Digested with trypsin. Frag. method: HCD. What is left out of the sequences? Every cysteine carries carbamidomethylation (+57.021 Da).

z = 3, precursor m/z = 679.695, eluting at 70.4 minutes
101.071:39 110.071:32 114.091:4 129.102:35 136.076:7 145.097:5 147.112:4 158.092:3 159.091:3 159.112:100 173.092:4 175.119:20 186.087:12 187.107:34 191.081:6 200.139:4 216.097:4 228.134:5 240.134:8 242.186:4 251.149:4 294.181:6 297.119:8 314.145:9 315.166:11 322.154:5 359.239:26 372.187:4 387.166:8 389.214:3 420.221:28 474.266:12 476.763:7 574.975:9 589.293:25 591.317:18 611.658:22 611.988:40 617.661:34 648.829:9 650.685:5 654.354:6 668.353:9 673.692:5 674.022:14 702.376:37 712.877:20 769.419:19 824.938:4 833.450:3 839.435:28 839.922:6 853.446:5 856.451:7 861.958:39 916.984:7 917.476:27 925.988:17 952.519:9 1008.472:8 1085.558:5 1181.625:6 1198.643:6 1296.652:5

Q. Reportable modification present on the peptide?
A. No.

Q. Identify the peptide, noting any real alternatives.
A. SVQGQLKDTQLHLDDALR - 99%

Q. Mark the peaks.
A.
  159.112 a(2)
  861.958 y(15)^2
  101.071 imm(Q)
  702.376 y(6)
  617.661 y(16)^3
  187.107 b(2)
  110.071 imm(H)
  839.435 y(7)
  420.221 y(7)^2
  917.476 y(16)-NH3^2
  359.239 y(3)
  589.293 y(5)
  175.119 y(1)
  712.877 y(12)^2
  769.419 y(13)^2
  591.317 y(10)^2
  925.988 y(16)^2
  674.022 prec-NH3^3
  474.266 y(4)
  186.087 int(QG)
  315.166 b(3)
  952.519 y(8)
  648.829 y(11)^2
  314.145 int(QGQ)
  574.975 y(15)^3
  668.353 b(12)^2
  916.984 y(16)-H2O^2
  856.451 b(8)
  476.763 y(8)^2
  1181.625 y(10)
  1198.643 b(11)
  839.922 b(15)^2
  228.134 int(VQ)
  1296.652 y(11)
  650.685 y(17)^3
  1085.558 b(10)
  673.692 prec-H2O^3
  853.446 y(15)-NH3^2
  824.938 y(14)-NH3^2
  372.187 b(4)
  200.139 int(VQ-CO)
  242.186 int(LK)
  251.149 int(LH)
  158.092 y(1)-NH3
  833.450 y(14)^2